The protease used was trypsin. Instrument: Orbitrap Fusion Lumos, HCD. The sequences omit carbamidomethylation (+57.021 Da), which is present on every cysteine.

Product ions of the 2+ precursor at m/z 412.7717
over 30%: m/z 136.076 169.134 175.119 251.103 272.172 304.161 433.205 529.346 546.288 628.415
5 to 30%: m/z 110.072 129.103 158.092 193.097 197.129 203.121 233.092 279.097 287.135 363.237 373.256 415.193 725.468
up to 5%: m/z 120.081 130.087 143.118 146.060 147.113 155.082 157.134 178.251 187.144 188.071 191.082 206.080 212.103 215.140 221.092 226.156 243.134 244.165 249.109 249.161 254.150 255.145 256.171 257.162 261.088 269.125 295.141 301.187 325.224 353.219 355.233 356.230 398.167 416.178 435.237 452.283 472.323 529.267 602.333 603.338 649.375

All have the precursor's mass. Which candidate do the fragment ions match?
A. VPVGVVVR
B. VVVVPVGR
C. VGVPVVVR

A. How many b and y ions does each candidate match? 10 for A, 3 for B and 7 for C.

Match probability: 0.99
Marked peaks: [(158.092, "y1-NH3"), (169.134, "a2"), (175.119, "y1"), (197.129, "b2"), (254.150, "internal PVG"), (257.162, "y2-NH3"), (325.224, "a4"), (353.219, "b4"), (355.233, "internal VGVV"), (356.230, "y3-NH3"), (363.237, "y7^2"), (373.256, "y3"), (452.283, "b5"), (472.323, "y4"), (529.346, "y5"), (628.415, "y6"), (725.468, "y7")]